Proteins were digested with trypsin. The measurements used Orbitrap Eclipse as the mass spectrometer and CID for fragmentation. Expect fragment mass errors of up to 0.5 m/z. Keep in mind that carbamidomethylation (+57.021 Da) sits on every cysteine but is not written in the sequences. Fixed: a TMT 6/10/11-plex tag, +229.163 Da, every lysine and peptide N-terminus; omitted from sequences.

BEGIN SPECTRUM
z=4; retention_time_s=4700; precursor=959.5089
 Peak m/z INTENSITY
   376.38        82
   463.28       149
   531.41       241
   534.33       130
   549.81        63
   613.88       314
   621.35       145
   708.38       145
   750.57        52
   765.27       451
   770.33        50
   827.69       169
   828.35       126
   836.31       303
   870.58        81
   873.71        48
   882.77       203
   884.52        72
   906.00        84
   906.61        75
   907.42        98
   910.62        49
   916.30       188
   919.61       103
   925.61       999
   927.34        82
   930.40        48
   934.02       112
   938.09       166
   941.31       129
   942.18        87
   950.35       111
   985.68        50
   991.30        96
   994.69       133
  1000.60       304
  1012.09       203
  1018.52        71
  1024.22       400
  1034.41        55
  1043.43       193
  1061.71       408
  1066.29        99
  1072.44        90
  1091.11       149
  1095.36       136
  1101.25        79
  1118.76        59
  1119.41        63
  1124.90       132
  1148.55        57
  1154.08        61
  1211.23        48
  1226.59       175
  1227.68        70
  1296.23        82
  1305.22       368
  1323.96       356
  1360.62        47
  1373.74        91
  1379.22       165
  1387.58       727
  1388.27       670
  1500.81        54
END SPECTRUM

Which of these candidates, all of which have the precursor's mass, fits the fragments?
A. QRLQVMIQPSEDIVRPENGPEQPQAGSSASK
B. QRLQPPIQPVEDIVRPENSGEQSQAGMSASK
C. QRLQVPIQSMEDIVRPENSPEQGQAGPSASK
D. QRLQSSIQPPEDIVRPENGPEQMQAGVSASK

QRLQVMIQPSEDIVRPENGPEQPQAGSSASK, listed as A.

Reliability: 99%
Annotated peaks:
376.38	y1+
463.28	y2+
531.41	y9++
534.33	y3+
549.81	b7++
613.88	b8++
621.35	y4+
708.38	y5+
750.57	b17+++
765.27	y6+
770.33	b11++
828.35	b12++
836.31	y7+
870.58	y23+++
884.52	b13++
907.42	y16++ or y24-H2O+++
925.61	b22+++
934.02	b14++
985.68	b6+
994.69	y26+++ or b24-H2O+++
1000.60	b24+++
1012.09	b15++
1024.22	b25+++
1034.41	y18++
1043.43	b26+++ or y9-H2O+
1061.71	y9+
1072.44	b27+++
1091.11	y19++
1124.90	b17++ or b29+++
1148.55	y20++
1226.59	b8+
1227.68	b8+ 13C
1296.23	y23-H2O++
1305.22	y23++
1323.96	b21++
1379.22	b22-NH3++ or b22-H2O++
1387.58	b22++